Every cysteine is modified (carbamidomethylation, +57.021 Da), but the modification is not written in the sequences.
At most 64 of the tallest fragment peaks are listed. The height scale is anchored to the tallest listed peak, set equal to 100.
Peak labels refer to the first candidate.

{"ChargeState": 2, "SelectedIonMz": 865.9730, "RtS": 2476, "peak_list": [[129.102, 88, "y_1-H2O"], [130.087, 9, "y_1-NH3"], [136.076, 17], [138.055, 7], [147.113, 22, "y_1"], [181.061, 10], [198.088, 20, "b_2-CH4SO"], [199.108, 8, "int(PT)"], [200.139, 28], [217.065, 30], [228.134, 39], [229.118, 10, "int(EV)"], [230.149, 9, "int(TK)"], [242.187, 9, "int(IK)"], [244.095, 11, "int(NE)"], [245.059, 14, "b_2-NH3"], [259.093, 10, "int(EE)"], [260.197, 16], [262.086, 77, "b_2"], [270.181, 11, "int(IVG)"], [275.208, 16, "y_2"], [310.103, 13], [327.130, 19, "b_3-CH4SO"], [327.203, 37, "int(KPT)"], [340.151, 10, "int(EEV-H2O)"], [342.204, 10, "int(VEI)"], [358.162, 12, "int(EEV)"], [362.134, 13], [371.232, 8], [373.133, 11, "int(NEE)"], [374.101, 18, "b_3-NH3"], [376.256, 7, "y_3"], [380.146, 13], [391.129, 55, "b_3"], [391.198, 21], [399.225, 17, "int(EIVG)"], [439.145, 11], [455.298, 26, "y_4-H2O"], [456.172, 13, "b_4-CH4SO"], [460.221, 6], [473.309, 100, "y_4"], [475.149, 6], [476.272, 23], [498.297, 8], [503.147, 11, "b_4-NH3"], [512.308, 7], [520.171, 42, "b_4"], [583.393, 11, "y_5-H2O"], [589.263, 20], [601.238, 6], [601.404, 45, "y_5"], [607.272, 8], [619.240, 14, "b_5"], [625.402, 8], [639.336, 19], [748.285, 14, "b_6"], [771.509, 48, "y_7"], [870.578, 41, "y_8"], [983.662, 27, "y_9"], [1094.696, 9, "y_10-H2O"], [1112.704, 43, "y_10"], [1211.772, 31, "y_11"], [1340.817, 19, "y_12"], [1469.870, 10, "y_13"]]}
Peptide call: M[Oxidation]NEEVEIVGIKPTKK
Match probability: 99%
Formula: C75H131N19O25S
Calculated monoisotopic mass: 1729.9284 Da
Bond coverage: 12 of 14
Protein match: Elongation factor Tu (tuf, Q73PN3)
Protein positions: 240-254
Protein's organism: Treponema denticola
Order not fixed by the main ion series: M1-N2, G9-I10

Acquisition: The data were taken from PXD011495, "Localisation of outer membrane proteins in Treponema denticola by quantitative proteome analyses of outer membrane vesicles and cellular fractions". The sample is from Treponema denticola ATCC 35405. Label-free proteomics of Treponema denticola outer membrane vesicles and cellular fractions to localise outer membrane proteins and lipoproteins. Whole cell samples are compared with other fractions across replicates. Recorded for this sample: strain: ATCC 35405. Proteolysis: trypsin. The instrument in this experiment was Q Exactive; ions were fragmented by HCD.